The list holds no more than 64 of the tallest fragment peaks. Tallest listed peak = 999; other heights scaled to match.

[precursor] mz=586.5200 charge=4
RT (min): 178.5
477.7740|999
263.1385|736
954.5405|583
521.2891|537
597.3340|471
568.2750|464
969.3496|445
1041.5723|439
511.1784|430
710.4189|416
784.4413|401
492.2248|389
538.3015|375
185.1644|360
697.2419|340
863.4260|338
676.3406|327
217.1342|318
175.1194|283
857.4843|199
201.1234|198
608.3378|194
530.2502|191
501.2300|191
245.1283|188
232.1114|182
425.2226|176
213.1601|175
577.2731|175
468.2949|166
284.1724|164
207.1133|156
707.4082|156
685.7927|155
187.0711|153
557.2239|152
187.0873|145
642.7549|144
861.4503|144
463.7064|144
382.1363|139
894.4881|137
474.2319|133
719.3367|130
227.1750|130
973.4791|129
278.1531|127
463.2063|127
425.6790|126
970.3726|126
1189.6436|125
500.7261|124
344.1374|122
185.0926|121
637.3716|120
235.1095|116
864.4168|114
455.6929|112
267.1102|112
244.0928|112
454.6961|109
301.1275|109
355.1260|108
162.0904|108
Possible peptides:
  DEHEGETGNWFSPFIEALHK, probability 0.99
Modifications: none
Chemical formula: C106H147N27O34
Calculated monoisotopic mass: 2342.0604 Da
Error: -4.0 ppm
Explained intensity: 36%
From protein: Sterile alpha motif domain-containing protein 9 (SAMD9, Q5K651)
Organism: Homo sapiens
Measured neutral mass: 2342.051 Da
Order not shown by the fragments: D1-H3, G5-E6, T7-N9, W10-F11, A17-L18, H19-K20
Peaks accounted for:
284.17: y2
468.29: y4
597.33: y5
710.42: y6
857.48: y7
954.54: y8
477.77: y8++
1041.57: y9
521.29: y9++
382.14: b3
511.18: b4
697.24: b6
969.35: b9
642.75: b11-H2O++

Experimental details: The origin of the sample is Homo sapiens. Experimental condition: material: cultured cells; medium: RPMI 1640 with 10% fetal calf serum. enzyme=trypsin. Precursor fragmentation: HCD.